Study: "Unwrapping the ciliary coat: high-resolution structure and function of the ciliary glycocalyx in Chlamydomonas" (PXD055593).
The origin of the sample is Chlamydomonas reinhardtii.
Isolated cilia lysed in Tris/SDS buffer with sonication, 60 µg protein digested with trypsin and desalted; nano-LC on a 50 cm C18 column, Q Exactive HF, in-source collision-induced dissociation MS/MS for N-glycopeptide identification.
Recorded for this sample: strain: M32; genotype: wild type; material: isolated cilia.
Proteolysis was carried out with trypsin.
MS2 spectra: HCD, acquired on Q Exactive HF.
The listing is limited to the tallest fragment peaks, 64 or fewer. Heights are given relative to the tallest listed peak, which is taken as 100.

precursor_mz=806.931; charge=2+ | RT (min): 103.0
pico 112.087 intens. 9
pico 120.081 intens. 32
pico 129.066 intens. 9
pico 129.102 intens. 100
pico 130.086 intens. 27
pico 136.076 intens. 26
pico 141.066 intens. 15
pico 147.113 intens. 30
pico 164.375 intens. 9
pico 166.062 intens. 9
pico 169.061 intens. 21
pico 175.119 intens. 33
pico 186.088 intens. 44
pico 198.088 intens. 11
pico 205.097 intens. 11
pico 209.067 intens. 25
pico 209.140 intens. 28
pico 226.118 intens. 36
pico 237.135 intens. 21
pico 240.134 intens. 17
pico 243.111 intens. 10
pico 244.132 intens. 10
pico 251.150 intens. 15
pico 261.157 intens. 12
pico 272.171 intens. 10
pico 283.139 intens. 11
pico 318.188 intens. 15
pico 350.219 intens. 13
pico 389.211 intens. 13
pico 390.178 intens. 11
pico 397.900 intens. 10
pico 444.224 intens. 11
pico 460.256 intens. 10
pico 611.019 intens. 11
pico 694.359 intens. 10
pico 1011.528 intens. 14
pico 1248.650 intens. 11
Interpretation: GQFGVIHVVTDAAGNK
Match probability: 90%
Other contenders: -
Modified residues: none
Molecular formula: C71H113N21O22
Matched intensity: 49%
Bond coverage: 7 of 15
Fragment annotation: y1 (147.113), y2 (261.157), y4 (389.211), y5 (460.256), y10 (1011.528), b2 (186.088), b4 (390.178), y1-H2O (129.102), y1-NH3 (130.086), y2-NH3 (244.132), b2-NH3 (169.061), int. AGN (243.111), int. VIH (350.219), imm. F (120.081)